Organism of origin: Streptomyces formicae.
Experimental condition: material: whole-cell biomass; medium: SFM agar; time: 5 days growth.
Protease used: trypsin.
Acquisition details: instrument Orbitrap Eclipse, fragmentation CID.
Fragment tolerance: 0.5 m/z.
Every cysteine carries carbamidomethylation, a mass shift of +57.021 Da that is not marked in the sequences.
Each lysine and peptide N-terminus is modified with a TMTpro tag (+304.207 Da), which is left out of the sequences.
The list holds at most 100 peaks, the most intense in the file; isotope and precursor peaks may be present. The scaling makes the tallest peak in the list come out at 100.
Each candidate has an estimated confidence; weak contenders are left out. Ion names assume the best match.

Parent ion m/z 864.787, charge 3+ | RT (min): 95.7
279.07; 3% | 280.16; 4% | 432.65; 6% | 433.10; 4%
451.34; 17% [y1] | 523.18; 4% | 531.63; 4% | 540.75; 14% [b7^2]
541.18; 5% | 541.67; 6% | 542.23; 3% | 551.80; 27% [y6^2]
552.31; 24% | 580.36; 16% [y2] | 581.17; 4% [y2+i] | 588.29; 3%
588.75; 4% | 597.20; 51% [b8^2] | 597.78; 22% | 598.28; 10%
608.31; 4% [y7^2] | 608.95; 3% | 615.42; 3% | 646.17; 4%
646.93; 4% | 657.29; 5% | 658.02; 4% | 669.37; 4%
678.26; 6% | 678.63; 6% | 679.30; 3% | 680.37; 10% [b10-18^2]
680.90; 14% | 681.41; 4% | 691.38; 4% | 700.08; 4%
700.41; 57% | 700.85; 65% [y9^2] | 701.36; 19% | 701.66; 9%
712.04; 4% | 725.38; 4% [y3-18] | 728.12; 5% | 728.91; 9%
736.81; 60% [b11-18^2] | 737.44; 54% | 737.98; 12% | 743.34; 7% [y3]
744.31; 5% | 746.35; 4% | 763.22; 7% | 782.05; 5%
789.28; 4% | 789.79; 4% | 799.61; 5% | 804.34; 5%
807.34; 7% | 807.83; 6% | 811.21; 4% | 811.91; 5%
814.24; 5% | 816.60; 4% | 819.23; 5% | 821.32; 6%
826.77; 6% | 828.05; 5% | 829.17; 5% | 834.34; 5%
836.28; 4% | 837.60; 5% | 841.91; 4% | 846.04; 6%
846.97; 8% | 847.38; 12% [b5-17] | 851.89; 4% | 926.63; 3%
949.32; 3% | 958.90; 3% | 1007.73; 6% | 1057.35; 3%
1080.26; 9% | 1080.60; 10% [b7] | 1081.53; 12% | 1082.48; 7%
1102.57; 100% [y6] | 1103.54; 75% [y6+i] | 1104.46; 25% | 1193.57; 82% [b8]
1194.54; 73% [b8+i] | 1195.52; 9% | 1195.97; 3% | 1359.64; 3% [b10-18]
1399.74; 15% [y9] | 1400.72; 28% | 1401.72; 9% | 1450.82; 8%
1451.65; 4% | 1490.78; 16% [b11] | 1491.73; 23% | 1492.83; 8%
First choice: TNTGWTDLPSLPFDYEK
How sure: 99%
Also possible: none
Chemical formula: C107[13C]14H180N22[15N]4O36; Calculated mass: 2591.3405 Da; Backbone bonds with an ion: 7 of 16; From protein: Putative secreted protein (KY5_4588, A0A291QDM0); Protein positions: 197-213; Organism: Streptomyces formicae; Order not shown by the fragments: T1-D7, P9-S10, P12-D14